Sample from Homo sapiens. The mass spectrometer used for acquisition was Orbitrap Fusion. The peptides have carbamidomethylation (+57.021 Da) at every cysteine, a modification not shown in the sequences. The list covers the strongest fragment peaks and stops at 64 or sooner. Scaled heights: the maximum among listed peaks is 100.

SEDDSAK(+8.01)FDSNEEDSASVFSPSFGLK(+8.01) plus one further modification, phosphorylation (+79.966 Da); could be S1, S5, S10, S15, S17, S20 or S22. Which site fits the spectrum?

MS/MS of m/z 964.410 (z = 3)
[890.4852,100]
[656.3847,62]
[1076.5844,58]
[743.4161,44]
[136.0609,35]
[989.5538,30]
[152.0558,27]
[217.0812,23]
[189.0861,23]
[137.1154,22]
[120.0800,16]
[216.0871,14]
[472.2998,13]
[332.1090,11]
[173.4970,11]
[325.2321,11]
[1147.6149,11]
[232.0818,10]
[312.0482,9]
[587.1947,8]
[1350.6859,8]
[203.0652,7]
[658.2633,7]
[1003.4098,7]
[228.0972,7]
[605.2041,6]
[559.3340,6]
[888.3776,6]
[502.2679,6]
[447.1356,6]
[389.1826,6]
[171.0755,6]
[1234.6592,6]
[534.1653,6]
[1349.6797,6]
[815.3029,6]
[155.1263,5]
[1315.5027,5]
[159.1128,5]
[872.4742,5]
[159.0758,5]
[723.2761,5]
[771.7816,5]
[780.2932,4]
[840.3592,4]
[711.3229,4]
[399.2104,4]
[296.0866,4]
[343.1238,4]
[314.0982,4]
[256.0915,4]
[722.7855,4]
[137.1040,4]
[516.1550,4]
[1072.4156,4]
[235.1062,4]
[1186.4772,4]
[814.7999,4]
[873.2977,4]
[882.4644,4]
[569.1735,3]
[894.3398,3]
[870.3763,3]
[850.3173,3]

Judged by b6 at 605.2041, b8 at 888.3776 and b9 at 1003.4098, the fit is to S10 and not to S5. The modification must be on S10, not on S15, to fit y12 at 1234.6592 and y13 at 1349.6797. The ions y10 at 1076.5844, y11 at 1147.6149 and y12 at 1234.6592 fit S10 and not S17. The residue carrying it is S10: SEDDSAK(+8.01)FDS(+79.97)NEEDSASVFSPSFGLK(+8.01).

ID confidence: very strong, 99%
Fragment ions: 890.4852 (y8), 656.3847 (y6), 1076.5844 (y10), 743.4161 (y7), 989.5538 (y9), 217.0812 (b2), 189.0861 (a2), 137.1154 (y1-H2O), 120.0800 (immonium F), 472.2998 (y4), 332.1090 (b3), 325.2321 (y3), 1147.6149 (y11), 587.1947 (b6-H2O), 1350.6859 (y13 13C), 203.0652 (int DS), 658.2633 (b12-H3PO4^2), 1003.4098 (b9), 605.2041 (b6), 559.3340 (y5), 888.3776 (b8), 502.2679 (int PSFGL), 447.1356 (b4), 389.1826 (int PSFG), 1234.6592 (y12), 534.1653 (b5), 1349.6797 (y13), 155.1263 (y1), 1315.5027 (b12-H3PO4), 872.4742 (y8-H2O), 159.0758 (int SA), 723.2761 (b13-H3PO4^2 13C), 780.2932 (b14-H3PO4^2), 399.2104 (int K(+8.01)FD), 314.0982 (b3-H2O), 722.7855 (b13-H3PO4^2), 516.1550 (b5-H2O), 235.1062 (int FS), 1186.4772 (b11-H3PO4), 870.3763 (b8-H2O)